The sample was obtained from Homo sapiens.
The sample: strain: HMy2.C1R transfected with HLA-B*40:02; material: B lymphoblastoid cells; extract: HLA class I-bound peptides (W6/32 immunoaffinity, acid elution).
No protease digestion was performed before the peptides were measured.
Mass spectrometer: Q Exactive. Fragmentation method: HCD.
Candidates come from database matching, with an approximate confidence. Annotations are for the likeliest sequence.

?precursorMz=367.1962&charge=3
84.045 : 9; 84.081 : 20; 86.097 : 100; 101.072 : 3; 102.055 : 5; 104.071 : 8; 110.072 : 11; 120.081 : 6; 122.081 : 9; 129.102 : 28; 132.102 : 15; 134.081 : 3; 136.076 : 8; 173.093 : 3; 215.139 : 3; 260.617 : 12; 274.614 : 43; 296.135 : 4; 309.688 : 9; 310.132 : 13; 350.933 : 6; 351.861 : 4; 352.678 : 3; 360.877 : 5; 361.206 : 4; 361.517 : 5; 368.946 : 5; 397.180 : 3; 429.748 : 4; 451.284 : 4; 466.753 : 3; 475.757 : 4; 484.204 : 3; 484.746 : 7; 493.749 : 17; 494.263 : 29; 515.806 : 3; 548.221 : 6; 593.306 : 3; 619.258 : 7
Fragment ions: 132.102 = y1, 484.204 = b4, 484.746 = b8^2+, 84.045 = a1, 361.517 = parent-NH3^3+, 84.081 = Imm-K-NH3, 86.097 = Imm-L/I, 101.072 = Imm-Q, 102.055 = Imm-E
Rank 1: [Gln->pyro-Glu]-QEKDREAKL
Posterior probability: 85%
Competing matches: nothing close
Mods: cyclisation to pyroglutamate on the N-terminus
Matched intensity: 38%
Organism: Homo sapiens